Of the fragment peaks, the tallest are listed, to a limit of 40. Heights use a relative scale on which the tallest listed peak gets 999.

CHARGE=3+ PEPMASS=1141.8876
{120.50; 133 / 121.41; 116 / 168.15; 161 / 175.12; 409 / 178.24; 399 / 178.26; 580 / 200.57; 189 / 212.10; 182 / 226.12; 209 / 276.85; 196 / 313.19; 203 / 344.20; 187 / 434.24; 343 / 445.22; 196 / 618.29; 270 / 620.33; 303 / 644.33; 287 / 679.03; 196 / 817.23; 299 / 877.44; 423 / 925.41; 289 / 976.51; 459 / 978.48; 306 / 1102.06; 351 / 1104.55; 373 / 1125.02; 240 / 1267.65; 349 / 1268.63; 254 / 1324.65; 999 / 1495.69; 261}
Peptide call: VM[+15.9949]QTAAFSLAEVSYATGENIGYQVQESVSTAR (confidence 90%)
Modifications: oxidation on M2 | Formula: C147H231N39O53S | Error: +3.2 ppm | Order taken from the database: V1-A6, F7-I20, G21-Y22, Q25-E26, S27-V28, S29-A31
What each peak is:
175.12  y1
434.24  y4
618.29  b6
620.33  y6
877.44  y8
976.51  y9
1104.55  y10
1324.65  y12

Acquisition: The sample: organism: Saccharomyces cerevisiae. Proteolysis: trypsin. These are HCD spectra.